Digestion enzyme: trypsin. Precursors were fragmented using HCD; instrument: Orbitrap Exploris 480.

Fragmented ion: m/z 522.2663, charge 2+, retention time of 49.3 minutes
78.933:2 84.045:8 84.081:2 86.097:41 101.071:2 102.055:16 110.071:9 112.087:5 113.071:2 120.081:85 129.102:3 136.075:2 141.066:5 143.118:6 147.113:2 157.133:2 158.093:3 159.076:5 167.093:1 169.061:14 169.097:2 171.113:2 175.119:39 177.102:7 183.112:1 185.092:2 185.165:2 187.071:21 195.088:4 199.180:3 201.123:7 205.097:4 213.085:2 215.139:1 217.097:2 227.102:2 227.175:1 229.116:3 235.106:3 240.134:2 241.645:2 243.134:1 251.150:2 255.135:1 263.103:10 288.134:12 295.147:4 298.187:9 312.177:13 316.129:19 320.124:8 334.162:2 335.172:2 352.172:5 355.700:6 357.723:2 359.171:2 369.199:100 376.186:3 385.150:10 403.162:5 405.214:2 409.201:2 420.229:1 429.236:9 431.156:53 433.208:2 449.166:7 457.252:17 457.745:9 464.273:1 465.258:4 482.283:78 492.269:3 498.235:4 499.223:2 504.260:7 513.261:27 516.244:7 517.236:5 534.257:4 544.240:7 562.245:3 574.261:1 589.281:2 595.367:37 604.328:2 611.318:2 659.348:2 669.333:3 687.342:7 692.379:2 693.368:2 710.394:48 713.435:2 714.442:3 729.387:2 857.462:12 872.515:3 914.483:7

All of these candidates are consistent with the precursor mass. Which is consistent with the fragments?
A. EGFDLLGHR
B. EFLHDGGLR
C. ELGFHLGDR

Answer: A
In terms of matched b and y ions, the counts are 16 for A, 3 for B and 4 for C.

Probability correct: 99%
Fragment matches:
84.045,imm. E-18
86.097,imm. L/I
102.055,a1
110.071,imm. H
112.087,imm. R-17
120.081,imm. F
143.118,internal LG-28
158.093,y1-17
159.076,a2
167.093,internal GH-28
169.061,b2-18
171.113,internal LG
175.119,y1
177.102,internal GF-28
187.071,b2
195.088,internal GH
199.180,internal LL-28
201.123,internal DL-28
205.097,internal GF
227.175,internal LL
229.116,internal DL
235.106,internal FD-28
241.645,y4^2
263.103,internal FD
295.147,y2-17
298.187,y5^2
312.177,y2
316.129,b3-18
320.124,internal GFD
352.172,y3-17
355.700,y6^2
369.199,y3
376.186,internal FDL
420.229,y7-18^2
429.236,y7^2
431.156,b4-18
433.208,internal GFDL
449.166,b4
457.745,y8^2
464.273,y4-18
465.258,y4-17
482.283,y4
513.261,p-18^2
534.257,a5
544.240,b5-18
562.245,b5
595.367,y5
692.379,y6-18
693.368,y6-17
710.394,y6
857.462,y7
914.483,y8